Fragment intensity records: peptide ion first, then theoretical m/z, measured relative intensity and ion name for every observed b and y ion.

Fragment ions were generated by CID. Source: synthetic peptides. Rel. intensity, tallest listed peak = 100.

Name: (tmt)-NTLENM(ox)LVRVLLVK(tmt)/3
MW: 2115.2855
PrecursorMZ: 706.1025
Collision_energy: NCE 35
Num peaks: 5
376.276 50 y1
475.344 25 y2
588.428 25 y3
687.387 50 b4
948.466 100 b6

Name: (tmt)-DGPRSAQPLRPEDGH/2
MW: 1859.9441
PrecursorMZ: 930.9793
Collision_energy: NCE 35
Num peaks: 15
345.197 3 b1
554.221 2 y5
654.373 6 b10++
655.372 1 b4
681.847 5 y12++
710.322 1 y6
730.374 1 y13++
758.884 100 y14++
767.420 17 b12++
813.442 1 b6
823.406 2 y7
824.934 88 b13++
853.445 24 b14++
941.500 1 b7
1206.586 2 y11

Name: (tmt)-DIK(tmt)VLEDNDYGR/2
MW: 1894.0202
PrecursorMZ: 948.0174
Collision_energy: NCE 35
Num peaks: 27
345.197 6 b1
395.204 51 y3
458.281 2 b2
510.231 1 y4
578.871 1 b6++
624.274 48 y5
636.384 9 b7++
693.406 3 b8++
719.380 2 y10++
739.301 13 y6
750.919 16 b9++
775.922 100 y11++
815.539 14 b3
832.451 4 b10++
860.962 8 b11++
868.343 5 y7
914.608 12 b4
981.427 8 y8
1027.692 8 b5
1080.496 10 y9
1156.734 20 b6
1271.761 53 b7
1385.804 2 b8
1437.754 4 y10
1500.831 42 b9
1550.838 5 y11
1720.916 4 b11

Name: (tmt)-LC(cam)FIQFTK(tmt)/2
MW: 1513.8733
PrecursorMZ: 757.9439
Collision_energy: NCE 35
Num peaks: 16
343.254 37 b1
376.276 47 y1
376.729 6 y4++
433.271 2 y5++
477.323 56 y2
503.285 63 b2
624.392 83 y3
650.353 100 b3
752.450 2 y4
763.437 40 b4
865.534 67 y5
891.496 84 b5
1012.603 51 y6
1038.564 43 b6
1139.612 27 b7
1172.634 93 y7

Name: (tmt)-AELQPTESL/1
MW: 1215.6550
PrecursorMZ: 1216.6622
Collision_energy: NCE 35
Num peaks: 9
430.250 18 b2
543.334 21 b3
546.277 4 y5
671.393 100 b4
674.336 1 y6
768.445 2 b5
869.493 9 b6
998.536 43 b7
1085.568 23 b8

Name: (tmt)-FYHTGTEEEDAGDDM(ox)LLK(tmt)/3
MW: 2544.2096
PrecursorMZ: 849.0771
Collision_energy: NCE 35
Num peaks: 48
375.243 3 y4++
376.276 38 y1
377.239 8 b1
389.708 1 b4++
418.219 2 b5++
468.742 2 b6++
489.360 35 y2
490.270 8 y6++
518.781 2 y7++
533.264 10 b7++
540.302 9 b2
554.299 4 y8++
597.785 13 b8++
602.444 21 y3
611.813 2 y9++
662.306 17 b9++
676.334 3 y10++
677.361 15 b3
719.820 100 b10++
740.856 2 y11++
749.479 17 y4
755.338 60 b11++
778.409 8 b4
783.849 16 b12++
805.377 6 y12++
835.430 2 b5
841.363 2 b13++
864.506 15 y5
884.411 1 y14++
898.876 49 b14++
934.935 2 y15++
936.478 5 b6
972.394 53 b15++
979.533 12 y6
1003.465 2 y16++
1028.936 52 b16++
1036.555 33 y7
1065.520 7 b7
1084.996 3 y17++
1085.478 47 b17++
1107.592 21 y8
1194.563 10 b8
1222.619 9 y9
1323.605 5 b9
1351.661 3 y10
1438.632 6 b10
1480.704 2 y11
1509.670 3 b11

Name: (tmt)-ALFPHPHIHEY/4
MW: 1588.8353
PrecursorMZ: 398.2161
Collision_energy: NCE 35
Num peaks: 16
182.081 3 y1
301.207 8 b1
311.124 2 y2
343.866 29 b7+++
381.561 1 b8+++
414.291 90 b2
427.247 12 b9+++
448.183 2 y3
466.722 9 y7++
470.261 22 b10+++
515.249 100 y8++
561.267 11 y4
571.837 3 b8++
588.783 5 y9++
640.367 2 b9++
795.378 17 y6

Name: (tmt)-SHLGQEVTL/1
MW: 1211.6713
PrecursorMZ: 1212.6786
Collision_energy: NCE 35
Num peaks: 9
454.261 16 b2
567.345 26 b3
624.367 10 b4
752.425 32 b5
759.425 2 y7
881.468 92 b6
896.484 22 y8
980.536 100 b7
1081.584 27 b8

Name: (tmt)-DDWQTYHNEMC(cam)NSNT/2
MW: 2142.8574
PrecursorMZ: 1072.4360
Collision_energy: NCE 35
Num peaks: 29
345.197 8 b1
460.224 32 b2
588.270 4 b7++
595.214 3 y5
645.291 9 b8++
646.303 8 b3
709.812 21 b9++
726.255 4 y6
774.362 25 b4
775.333 21 b10++
855.297 25 y7
875.410 23 b5
900.341 2 y14++
912.369 43 b12++
955.885 19 b13++
969.340 10 y8
1012.907 100 b14++
1038.473 52 b6
1106.399 34 y9
1175.532 46 b7
1269.462 12 y10
1289.575 24 b8
1370.510 11 y11
1418.617 27 b9
1498.569 2 y12
1549.658 21 b10
1684.648 14 y13
1709.689 2 b11
1799.675 6 y14